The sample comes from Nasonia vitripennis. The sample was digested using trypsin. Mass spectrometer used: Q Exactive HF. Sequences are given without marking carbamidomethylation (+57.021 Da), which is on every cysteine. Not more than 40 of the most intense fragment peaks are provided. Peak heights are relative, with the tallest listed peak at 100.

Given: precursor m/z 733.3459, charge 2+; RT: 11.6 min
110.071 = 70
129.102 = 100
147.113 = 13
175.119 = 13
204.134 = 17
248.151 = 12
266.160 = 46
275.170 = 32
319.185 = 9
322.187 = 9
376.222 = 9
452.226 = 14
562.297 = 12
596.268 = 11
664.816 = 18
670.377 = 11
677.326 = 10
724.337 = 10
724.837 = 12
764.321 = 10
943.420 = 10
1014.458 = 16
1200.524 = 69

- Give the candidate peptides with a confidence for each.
  HKADAHEDWTAGK, secure, 99%

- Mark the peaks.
  * 110.071 = imm H
* 129.102 = y1-H2O
* 147.113 = y1
* 204.134 = y2
* 248.151 = b2-H2O
* 266.160 = b2
* 275.170 = y3
* 319.185 = b3-H2O
* 376.222 = y4
* 452.226 = b4
* 562.297 = y5
* 596.268 = b10++
* 664.816 = y12++
* 677.326 = y6
* 724.337 = precursor-H2O++
* 724.837 = precursor-NH3++
* 943.420 = y8
* 1014.458 = y9
* 1200.524 = y11

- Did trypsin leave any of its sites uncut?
  1 (after K2).

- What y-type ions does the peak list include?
  y1, y2, y3, y4, y5, y6, y8, y9, y11 and y12.

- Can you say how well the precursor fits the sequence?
  Expected m/z 733.3446; deviation +1.8 ppm.

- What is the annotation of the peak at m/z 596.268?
  The signal at m/z 596.268 is annotated b10++: the first 10 residues (HKADAHEDWT), charge 2+.